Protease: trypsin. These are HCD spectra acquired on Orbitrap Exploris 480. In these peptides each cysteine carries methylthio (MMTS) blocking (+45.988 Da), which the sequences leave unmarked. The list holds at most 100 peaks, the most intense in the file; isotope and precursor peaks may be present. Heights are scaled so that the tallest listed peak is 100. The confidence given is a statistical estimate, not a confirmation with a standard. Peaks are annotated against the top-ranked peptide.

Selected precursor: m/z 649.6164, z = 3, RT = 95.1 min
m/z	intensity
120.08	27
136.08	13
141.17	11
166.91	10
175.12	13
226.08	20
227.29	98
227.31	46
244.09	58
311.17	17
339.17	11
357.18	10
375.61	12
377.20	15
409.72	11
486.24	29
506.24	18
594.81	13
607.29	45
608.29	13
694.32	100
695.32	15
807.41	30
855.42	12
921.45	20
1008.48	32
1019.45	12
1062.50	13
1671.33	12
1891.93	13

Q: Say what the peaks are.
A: 175.12 -> y1+ +R; 377.20 -> y3+ +MA; 506.24 -> y4+ +E; 607.29 -> y5+ +T; 694.32 -> y6+ +S; 807.41 -> y7+ +L; 921.45 -> y8+ +N; 1008.48 -> y9+ +S; 244.09 -> b2+ +EN; 357.18 -> b3+ +I; 1062.50 -> y10-NH3+; 226.08 -> b2-H2O+; 339.17 -> b3-H2O+; 486.24 -> b4-H2O+; 120.08 -> imm F; 608.29 -> y5+ iso1; 695.32 -> y6+ iso1

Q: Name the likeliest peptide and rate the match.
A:
* ENIFCSQASNLSTEMAR (near certain)